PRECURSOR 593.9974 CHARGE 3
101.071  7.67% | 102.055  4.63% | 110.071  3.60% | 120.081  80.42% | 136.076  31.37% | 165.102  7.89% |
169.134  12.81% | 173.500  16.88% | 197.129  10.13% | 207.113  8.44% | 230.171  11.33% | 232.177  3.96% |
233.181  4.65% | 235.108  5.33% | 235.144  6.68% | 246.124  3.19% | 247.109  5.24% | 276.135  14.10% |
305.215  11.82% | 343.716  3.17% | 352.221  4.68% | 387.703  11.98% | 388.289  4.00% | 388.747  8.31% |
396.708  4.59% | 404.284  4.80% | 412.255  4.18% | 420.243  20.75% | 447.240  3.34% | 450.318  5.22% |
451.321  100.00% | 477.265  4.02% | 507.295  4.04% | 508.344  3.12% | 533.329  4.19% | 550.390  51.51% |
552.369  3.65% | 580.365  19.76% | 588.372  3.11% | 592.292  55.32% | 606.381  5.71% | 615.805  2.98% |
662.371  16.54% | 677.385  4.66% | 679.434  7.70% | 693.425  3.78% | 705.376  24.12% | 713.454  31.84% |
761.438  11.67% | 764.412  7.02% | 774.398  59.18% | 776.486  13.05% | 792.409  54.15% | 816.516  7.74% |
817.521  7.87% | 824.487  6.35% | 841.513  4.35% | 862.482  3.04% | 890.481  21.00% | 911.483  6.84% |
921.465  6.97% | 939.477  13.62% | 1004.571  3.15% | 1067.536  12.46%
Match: (tmtpro)-N(deam)GDLSFQYVK(tmtpro)
Certainty: 99%
Other candidates: none
PTMs: a TMTpro tag on the N-terminus, deamidation on N1 and a TMTpro tag on K10
Formula: C69[13C]14H128N14[15N]4O24
Theoretical neutral mass: 1778.9700 Da
Precursor mass error: +0.2 ppm
Matched intensity: 68%
Taxon: Mus musculus
Order taken from the database: none
Labelled peaks:
ion	m/z
y1	451.321
y2	550.390
y3	713.454
y4	841.513
b1	420.243
b2	477.265
b3	592.292
b4	705.376
b5	792.409
b6	939.477
b7	1067.536
y4-NH3	824.487
b5-H2O	774.398
b6-H2O	921.465
a4	677.385
a5	764.412
a6	911.483
internal SF-CO	207.113
internal SF	235.108
internal FQ	276.135
immonium Q	101.071
immonium F	120.081
immonium Y	136.076
tag ion	305.215

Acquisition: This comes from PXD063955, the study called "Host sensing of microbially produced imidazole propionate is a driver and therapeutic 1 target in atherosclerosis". The sample derives from Mus musculus. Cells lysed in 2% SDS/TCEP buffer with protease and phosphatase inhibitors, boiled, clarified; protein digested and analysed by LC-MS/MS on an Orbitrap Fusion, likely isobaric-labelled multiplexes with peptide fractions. Digestion enzyme: trypsin. Fragmentation by HCD; spectra measured on Orbitrap Fusion.